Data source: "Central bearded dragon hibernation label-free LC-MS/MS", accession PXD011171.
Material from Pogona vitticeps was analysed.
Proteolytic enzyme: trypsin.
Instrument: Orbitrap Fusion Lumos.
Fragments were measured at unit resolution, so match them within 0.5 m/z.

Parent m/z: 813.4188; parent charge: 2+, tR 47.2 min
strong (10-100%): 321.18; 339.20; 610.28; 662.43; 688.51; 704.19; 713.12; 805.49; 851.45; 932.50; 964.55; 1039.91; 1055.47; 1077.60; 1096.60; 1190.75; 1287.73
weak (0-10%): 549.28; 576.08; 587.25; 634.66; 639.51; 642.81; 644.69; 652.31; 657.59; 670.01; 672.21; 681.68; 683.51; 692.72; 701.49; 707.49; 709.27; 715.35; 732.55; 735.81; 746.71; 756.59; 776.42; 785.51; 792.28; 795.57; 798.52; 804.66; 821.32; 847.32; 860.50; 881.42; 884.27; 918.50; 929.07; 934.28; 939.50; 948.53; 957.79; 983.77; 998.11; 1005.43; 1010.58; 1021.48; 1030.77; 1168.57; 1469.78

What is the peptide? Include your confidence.
NSHPLIIYTPEREG (confidence 99%)

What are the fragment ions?
b3-H2O (321.18); b3 (339.20); b5 (549.28); y5 (587.25); y11++ (644.69); b6 (662.43); y6 (688.51); y12++ (713.12); y13++ (756.59); p-H2O++ (804.66); y7 (851.45); y8 (964.55); y9 (1077.60); y10 (1190.75); y11 (1287.73)

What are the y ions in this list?
y5, y6, y7, y8, y9, y10, y11, y12 and y13.

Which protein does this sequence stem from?
Tripartite motif-containing protein 72 (TRIM72, A0A6J0UQD9), residues 465 to 478.

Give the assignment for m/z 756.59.
You are looking at y13++ at m/z 756.59, which corresponds to the last 13 residues (SHPLIIYTPEREG), charge 2+.